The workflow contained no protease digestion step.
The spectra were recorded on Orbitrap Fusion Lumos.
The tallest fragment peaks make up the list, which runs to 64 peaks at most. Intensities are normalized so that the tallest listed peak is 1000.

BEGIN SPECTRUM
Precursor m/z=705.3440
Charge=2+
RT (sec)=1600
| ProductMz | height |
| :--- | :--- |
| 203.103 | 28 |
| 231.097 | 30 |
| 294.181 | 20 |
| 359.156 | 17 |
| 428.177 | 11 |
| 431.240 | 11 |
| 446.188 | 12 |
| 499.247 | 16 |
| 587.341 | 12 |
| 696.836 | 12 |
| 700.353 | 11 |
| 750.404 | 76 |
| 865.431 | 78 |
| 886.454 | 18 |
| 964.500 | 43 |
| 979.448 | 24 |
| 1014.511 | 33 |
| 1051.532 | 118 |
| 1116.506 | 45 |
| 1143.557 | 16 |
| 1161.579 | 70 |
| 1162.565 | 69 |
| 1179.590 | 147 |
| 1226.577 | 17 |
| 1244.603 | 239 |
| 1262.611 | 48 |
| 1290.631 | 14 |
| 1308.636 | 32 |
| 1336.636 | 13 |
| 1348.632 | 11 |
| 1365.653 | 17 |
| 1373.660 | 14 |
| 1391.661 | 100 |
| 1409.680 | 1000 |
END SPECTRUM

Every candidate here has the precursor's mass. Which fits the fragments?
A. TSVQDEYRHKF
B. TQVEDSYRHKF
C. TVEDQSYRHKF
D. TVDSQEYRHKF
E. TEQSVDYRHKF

E. Matched fragment ions of the b and y series: 8 for A, 8 for B, 8 for C, 8 for D and 15 for E.

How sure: very strong, 99%
Ion assignments:
m/z 203.103: a2
m/z 231.097: b2
m/z 294.181: y2
m/z 359.156: b3
m/z 428.177: b4-H2O
m/z 431.240: y3
m/z 446.188: b4
m/z 587.341: y4
m/z 696.836: parent-NH3²⁺
m/z 750.404: y5
m/z 865.431: y6
m/z 964.500: y7
m/z 979.448: b8
m/z 1051.532: y8
m/z 1116.506: b9
m/z 1161.579: y9-H2O
m/z 1162.565: y9-NH3
m/z 1179.590: y9
m/z 1244.603: b10
m/z 1290.631: y10-H2O
m/z 1308.636: y10
m/z 1409.680: parent